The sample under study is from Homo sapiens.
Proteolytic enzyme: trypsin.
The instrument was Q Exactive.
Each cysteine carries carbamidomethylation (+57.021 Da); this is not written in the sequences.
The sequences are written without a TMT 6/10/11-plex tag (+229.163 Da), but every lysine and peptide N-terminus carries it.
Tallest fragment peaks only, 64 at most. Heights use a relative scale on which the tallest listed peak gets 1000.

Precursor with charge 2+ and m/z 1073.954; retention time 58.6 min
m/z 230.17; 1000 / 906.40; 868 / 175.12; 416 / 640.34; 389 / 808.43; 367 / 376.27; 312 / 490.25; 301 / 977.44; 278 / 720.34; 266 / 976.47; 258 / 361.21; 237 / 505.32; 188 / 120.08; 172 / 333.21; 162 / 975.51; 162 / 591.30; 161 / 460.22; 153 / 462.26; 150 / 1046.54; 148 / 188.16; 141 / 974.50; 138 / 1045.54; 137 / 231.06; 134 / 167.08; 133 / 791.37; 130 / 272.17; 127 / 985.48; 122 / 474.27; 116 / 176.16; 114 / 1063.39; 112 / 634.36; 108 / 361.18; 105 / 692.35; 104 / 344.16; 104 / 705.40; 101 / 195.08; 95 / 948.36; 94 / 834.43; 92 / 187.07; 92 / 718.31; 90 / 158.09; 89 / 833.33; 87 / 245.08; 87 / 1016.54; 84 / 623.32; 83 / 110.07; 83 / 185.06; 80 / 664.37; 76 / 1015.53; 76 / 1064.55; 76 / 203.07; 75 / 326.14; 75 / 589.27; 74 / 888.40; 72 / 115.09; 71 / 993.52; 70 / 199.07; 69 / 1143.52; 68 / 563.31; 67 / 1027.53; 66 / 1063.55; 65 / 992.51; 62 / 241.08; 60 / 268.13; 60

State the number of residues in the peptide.
It has 17 residues.

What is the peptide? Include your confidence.
METEADAPS(ph)PAPS(ph)LGER (99%)

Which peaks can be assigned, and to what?
175.12 → y1
361.18 → y3
474.27 → y4
361.21 → b1
490.25 → b2
591.30 → b3
720.34 → b4
791.37 → b5
906.40 → b6
977.44 → b7
158.09 → y1-NH3
344.16 → y3-NH3
640.34 → y6-H3PO4
808.43 → y8-H3PO4
888.40 → b6-H2O
1143.52 → b9-H3PO4
333.21 → a1
462.26 → a2
563.31 → a3
692.35 → a4
187.07 → internal AD
230.17 → intact tag

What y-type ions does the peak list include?
y1, y3 and y4.

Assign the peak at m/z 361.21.
Peak m/z 361.21 -> b1: the first residue (M), charge 1+.

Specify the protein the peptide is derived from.
Chromodomain-helicase-DNA-binding protein 3 (CHD3, Q12873), residues 1593 to 1609.

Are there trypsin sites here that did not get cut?
Zero missed sites.